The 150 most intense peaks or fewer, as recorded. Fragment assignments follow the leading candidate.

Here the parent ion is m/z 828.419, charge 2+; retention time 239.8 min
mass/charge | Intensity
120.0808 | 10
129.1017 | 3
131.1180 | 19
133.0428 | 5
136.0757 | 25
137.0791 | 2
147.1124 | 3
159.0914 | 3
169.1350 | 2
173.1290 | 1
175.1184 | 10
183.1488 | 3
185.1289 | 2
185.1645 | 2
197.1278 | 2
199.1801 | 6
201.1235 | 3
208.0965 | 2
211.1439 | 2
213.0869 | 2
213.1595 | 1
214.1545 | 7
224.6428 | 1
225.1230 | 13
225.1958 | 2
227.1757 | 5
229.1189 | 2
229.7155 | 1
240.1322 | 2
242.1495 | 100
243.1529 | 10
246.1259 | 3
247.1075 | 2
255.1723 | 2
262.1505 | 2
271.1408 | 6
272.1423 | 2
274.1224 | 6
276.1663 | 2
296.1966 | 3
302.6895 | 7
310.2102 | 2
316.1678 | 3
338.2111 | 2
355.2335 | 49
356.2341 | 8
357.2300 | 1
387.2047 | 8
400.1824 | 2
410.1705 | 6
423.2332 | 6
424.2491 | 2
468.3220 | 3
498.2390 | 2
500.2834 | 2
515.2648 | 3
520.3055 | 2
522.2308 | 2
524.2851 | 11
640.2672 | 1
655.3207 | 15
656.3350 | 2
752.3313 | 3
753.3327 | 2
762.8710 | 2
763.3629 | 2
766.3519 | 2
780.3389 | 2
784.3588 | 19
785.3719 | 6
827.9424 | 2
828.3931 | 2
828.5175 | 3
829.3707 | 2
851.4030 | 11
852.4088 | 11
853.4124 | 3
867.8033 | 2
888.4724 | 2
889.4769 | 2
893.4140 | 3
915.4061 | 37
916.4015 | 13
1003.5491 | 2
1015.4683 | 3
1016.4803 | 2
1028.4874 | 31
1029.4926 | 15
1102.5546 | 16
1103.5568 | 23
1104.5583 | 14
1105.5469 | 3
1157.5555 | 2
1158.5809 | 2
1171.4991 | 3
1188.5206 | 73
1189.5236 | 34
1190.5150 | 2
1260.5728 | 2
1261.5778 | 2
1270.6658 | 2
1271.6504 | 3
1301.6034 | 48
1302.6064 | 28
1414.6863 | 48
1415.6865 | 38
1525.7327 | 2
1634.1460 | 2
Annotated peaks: 120.08 imm(F), 133.04 imm(C(cam)), 175.12 y1, 199.18 int LL-CO, 214.15 a2, 225.12 b2-NH3, 227.18 int LL, 242.15 b2, 243.15 b2 isotope, 246.13 int LC[Carbamidomethyl]-CO, 274.12 int LC[Carbamidomethyl], 276.17 y2, 338.21 b3-NH3, 355.23 b3, 356.23 b3 isotope, 387.20 int LLC[Carbamidomethyl], 423.23 y3, 468.32 b4, 515.26 int QLLC[Carbamidomethyl], 524.29 y4, 655.32 y5, 762.87 y12-H2O 2+, 763.36 y12-NH3 2+, 766.35 y6-H2O, 784.36 y6, 915.41 y7, 916.40 y7 isotope, 1028.49 y8, 1029.49 y8 isotope, 1171.50 y9-NH3, 1188.52 y9, 1189.52 y9 isotope, 1301.60 y10, 1302.61 y10 isotope, 1414.69 y11, 1415.69 y11 isotope
Interpretation: IQLLC[Carbamidomethyl]LMEMTFTR - very strong
Modifications: carbamidomethylation on C5 | Elemental formula: C72H122N18O20S3 | Bond coverage: 11 of 12 | From protein: 26S proteasome non-ATPase regulatory subunit 13 (PSMD13, Q9UNM6) | Neutral mass: 1654.823 Da | Residues the ladder does not order: I1-Q2

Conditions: Organism(s): Homo sapiens. Experimental condition: strain: OVISE; material: cultured cells; genotype: ARID1A mutant with tet-inducible wild-type ARID1A; treatment: vehicle (DMSO); time: 96 h; medium: RPMI 1640 with 10% fetal calf serum. The proteins were cleaved with trypsin. Acquired with HCD fragmentation.